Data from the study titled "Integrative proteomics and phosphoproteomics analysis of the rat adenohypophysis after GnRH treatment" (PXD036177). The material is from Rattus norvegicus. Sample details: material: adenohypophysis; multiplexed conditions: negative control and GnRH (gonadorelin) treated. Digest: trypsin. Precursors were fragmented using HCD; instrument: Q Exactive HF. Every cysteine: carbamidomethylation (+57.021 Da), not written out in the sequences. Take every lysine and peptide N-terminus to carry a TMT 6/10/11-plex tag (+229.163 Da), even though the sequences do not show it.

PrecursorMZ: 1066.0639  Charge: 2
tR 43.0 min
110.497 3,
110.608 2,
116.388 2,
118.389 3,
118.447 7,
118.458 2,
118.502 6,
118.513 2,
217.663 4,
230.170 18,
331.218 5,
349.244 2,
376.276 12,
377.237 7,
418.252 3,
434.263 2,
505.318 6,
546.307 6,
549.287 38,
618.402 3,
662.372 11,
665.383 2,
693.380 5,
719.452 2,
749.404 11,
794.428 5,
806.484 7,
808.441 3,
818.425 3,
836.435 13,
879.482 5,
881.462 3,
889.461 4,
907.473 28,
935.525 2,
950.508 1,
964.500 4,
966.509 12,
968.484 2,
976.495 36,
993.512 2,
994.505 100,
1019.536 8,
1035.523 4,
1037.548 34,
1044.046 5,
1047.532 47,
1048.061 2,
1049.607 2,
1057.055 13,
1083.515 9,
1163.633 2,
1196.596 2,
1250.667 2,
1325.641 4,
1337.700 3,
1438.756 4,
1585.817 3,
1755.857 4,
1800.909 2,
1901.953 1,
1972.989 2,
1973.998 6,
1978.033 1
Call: TSQFTSSDLESTLEK
Confidence: 0.99
Lower-ranked matches: n/a
Modified residues: only the fixed ones; Elemental formula: C86[13C]8H153N19[15N]2O34; Theoretical neutral mass: 2130.1098 Da; Precursor mass error: +1.6 ppm; Share of listed intensity explained: 23%; Bond coverage: 14 of 14; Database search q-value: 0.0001; Protein: Leucine-rich PPR motif-containing protein, mitochondrial (Lrpprc, Q5SGE0); Protein's organism: Rattus norvegicus; Order taken from the database: none
Assigned peaks: intact tag 230.170 | b(1) 331.218 | y(1) 376.276 | b(2) 418.252 | y(2) 505.318 | b(3) 546.307 | y(3) 618.402 | a(4) 665.383 | b(4) 693.380 | y(4) 719.452 | b(5) 794.428 | y(5) 806.484 | b(6) 881.462 | y(6) 935.525 | b(7) 968.484 | precursor-H2O²⁺ 1057.055 | b(8) 1083.515 | y(8) 1163.633 | b(9) 1196.596 | y(9) 1250.667 | b(10) 1325.641 | y(10) 1337.700 | y(11) 1438.756 | y(12) 1585.817 | b(14) 1755.857 | y(14) 1800.909